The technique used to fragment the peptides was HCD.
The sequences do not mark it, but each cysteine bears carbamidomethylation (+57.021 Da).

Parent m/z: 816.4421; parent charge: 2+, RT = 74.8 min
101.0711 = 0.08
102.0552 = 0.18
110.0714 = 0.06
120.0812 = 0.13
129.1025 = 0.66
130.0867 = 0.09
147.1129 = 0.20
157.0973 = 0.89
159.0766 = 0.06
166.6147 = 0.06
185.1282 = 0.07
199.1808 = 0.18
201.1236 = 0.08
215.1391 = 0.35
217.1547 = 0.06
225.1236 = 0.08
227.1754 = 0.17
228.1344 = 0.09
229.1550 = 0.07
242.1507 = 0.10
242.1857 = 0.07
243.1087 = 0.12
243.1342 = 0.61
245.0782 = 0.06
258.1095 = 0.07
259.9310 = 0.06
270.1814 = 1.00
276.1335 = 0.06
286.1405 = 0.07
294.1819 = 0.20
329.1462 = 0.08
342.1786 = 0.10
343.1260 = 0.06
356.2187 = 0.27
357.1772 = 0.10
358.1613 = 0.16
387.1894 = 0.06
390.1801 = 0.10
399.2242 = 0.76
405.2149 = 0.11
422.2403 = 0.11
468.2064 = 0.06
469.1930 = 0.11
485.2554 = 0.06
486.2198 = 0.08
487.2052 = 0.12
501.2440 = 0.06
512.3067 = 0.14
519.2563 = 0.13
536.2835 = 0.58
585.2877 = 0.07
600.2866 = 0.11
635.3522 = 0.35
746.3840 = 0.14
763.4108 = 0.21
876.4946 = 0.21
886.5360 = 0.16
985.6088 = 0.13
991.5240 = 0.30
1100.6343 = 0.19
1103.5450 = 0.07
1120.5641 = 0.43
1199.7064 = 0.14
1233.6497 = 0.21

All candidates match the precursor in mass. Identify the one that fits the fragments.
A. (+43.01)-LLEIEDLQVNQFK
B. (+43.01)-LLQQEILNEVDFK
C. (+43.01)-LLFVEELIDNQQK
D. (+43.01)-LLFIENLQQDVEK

(+43.01)-LLEIEDLQVNQFK (A).

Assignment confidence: very strong, 99%
Peaks accounted for: [(101.0711, "Imm-Q"), (102.0552, "Imm-E"), (120.0812, "Imm-F"), (129.1025, "a1"), (130.0867, "y1-NH3"), (147.1129, "y1"), (157.0973, "b1"), (215.1391, "internal LE-CO"), (225.1236, "internal LE-H2O"), (228.1344, "internal QV"), (242.1507, "internal LQ"), (242.1857, "a2"), (243.1087, "internal NQ"), (243.1342, "internal LE"), (245.0782, "internal ED"), (270.1814, "b2"), (276.1335, "internal QF"), (294.1819, "y2"), (342.1786, "internal QVN"), (356.2187, "internal LEI"), (357.1772, "internal DLQ"), (358.1613, "internal IED"), (390.1801, "internal NQF"), (399.2242, "b3"), (405.2149, "y3-NH3"), (422.2403, "y3"), (486.2198, "internal EDLQ"), (487.2052, "internal EIED"), (512.3067, "b4"), (519.2563, "y4-NH3"), (536.2835, "y4"), (635.3522, "y5"), (746.3840, "y6-NH3"), (763.4108, "y6"), (876.4946, "y7"), (991.5240, "y8"), (1103.5450, "y9-NH3"), (1120.5641, "y9"), (1233.6497, "y10")]